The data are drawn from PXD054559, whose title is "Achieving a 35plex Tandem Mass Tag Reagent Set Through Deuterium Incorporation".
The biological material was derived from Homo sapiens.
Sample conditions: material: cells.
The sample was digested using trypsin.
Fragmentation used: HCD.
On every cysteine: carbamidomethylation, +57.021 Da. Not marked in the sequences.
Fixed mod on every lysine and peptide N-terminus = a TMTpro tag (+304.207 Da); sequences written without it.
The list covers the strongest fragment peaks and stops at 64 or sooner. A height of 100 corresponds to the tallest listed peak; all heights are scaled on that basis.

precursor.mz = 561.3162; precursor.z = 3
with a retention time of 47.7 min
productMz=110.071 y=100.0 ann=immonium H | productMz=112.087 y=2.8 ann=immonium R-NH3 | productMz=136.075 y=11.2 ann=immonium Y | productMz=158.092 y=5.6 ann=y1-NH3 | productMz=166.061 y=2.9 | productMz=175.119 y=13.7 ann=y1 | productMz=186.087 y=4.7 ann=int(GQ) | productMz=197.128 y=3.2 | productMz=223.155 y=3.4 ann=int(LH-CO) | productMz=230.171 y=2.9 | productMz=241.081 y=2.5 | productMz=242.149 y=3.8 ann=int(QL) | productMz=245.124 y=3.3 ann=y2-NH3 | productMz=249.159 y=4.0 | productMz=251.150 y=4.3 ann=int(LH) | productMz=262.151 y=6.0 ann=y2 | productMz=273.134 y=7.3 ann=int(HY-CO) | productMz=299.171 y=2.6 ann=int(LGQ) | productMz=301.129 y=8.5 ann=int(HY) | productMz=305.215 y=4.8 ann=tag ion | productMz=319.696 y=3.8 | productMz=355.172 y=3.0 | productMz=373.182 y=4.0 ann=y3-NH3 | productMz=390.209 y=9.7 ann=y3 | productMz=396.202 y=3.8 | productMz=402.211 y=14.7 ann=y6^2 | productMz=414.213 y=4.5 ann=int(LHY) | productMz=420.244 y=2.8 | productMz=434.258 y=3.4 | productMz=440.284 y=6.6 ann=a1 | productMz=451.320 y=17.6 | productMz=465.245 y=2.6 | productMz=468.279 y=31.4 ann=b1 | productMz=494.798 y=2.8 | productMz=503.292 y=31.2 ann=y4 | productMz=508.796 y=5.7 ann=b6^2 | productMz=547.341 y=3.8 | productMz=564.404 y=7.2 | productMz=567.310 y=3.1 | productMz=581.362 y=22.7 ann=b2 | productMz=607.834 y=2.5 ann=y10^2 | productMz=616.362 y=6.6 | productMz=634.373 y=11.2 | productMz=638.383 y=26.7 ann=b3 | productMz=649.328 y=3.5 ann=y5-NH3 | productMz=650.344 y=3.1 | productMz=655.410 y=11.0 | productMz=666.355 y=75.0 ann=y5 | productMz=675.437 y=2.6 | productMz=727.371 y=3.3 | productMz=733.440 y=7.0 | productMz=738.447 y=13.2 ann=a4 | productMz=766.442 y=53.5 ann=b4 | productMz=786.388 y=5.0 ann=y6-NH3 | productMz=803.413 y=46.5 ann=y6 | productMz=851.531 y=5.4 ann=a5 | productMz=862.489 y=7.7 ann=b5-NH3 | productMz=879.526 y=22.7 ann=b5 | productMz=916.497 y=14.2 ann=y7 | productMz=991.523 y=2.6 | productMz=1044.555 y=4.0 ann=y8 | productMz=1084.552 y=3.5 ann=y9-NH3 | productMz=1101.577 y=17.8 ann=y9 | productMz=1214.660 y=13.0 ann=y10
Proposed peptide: YLGQLHYLQSR (prob. 99%)
Modified residues: only the fixed ones | Elemental formula: C71[13C]7H121N19[15N]2O20 | Calculated monoisotopic mass: 1680.9272 Da | Mass error: -0.3 ppm | Matched intensity: 84% | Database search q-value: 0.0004 | Source protein: Tyrosine-protein phosphatase non-receptor type 23 (PTPN23, Q9H3S7) | Location: 71-81 | Organism: Homo sapiens